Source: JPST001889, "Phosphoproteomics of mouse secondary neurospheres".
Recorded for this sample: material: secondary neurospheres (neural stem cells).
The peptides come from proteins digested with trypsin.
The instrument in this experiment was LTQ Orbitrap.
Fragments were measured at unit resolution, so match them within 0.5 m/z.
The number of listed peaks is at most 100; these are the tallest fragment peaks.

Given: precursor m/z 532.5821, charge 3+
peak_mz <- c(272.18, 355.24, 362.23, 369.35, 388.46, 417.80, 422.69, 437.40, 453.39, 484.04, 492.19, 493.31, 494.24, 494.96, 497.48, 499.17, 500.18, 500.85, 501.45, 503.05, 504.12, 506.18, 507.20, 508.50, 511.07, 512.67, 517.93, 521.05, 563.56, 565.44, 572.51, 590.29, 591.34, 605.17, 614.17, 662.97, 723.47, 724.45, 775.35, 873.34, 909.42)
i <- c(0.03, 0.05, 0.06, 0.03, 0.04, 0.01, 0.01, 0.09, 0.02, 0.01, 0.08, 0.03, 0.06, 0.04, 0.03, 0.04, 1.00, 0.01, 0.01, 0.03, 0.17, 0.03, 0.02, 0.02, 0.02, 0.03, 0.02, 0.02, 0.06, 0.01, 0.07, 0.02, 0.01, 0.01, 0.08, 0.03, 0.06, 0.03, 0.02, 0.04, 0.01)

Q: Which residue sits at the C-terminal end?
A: The residue is arginine (R).

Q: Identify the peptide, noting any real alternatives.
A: RDT(ph)HPGEPEKPPR
Posterior probability: 99%

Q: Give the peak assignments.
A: 355.24 b3-H3PO4, 362.23 y6^2, 369.35 y3, 388.46 b7-H3PO4^2, 437.40 b7^2, 492.19 b4-H3PO4, 493.31 b4-H3PO4 isotope, 497.48 y4, 500.18 p-H3PO4^3, 504.12 y9^2, 572.51 y10^2, 723.47 y6, 724.45 y6 isotope, 775.35 b7-H3PO4, 873.34 b7

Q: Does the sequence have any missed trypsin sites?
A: 1 missed: after R1.